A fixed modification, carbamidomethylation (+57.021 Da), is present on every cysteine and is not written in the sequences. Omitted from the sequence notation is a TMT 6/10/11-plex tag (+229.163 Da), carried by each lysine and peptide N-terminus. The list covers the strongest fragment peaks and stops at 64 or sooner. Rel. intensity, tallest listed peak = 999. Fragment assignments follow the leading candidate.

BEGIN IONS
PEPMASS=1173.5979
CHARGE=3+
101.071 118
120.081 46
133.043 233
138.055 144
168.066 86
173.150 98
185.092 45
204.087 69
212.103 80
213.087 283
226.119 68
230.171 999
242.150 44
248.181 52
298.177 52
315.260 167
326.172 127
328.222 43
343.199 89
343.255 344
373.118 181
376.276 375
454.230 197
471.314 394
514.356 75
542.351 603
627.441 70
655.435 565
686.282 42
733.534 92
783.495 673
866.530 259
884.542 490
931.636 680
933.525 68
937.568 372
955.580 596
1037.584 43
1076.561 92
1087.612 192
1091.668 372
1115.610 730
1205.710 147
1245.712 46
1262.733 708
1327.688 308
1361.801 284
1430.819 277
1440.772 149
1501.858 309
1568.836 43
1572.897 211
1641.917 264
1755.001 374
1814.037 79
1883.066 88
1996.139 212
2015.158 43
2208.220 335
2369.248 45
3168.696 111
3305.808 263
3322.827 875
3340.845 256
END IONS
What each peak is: y1 = 376.276, y2 = 733.534, y4 = 931.636, y5 = 1091.668, y6 = 1205.710, y7 = 1262.733, y8 = 1361.801, b1 = 343.255, b2 = 471.314, b3 = 542.351, b4 = 655.435, b5 = 783.495, b6 = 884.542, b7 = 955.580, b8 = 1115.610, b10 = 1327.688, b11 = 1440.772, b12 = 1568.836, y7-NH3 = 1245.712, y9-H3PO4 = 1430.819, y10-H3PO4 = 1501.858, y11-H3PO4 = 1572.897, b6-H2O = 866.530, b7-H2O = 937.568, a1 = 315.260, a3 = 514.356, a4 = 627.441, a8 = 1087.612, internal PD-CO = 185.092, internal PD = 213.087, internal LQ = 242.150, internal PDL = 326.172, internal LQT = 343.199, internal CPD = 373.118, internal PDLQ = 454.230, imm Q = 101.071, imm C(cam) = 133.043, whole tag = 230.171
Likeliest peptide: IQALQTACPDLQLS[+79.9663]AAS[+79.9663]VGNCPTKK, 0.99
Modified residues: phosphorylation on S14 and phosphorylation on S17
Chemical formula: C136[13C]12H253N36[15N]3O50P2S2
Precursor error: +1.0 ppm
Intensity explained: 75%
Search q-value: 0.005
Order not fixed by the main ion series: P9-D10, L13-S17, P22-T23

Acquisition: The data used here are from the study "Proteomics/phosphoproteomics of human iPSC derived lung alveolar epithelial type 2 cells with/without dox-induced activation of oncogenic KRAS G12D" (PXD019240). Taxonomy: Homo sapiens. Conditions of this sample: strain: iPSC line with NKX2-1 GFP and SFTPC tdTomato reporters; material: iPSC-derived alveolar epithelial type 2 cells; genotype: doxycycline-inducible KRAS G12D in AAVS1; extract: phosphopeptide enrichment; tmt mix: doxycycline vs vehicle. Proteins were digested with trypsin. The mass spectrometer was Q Exactive HF-X. The software merged each recognised isotope cluster into one peak at charge 1.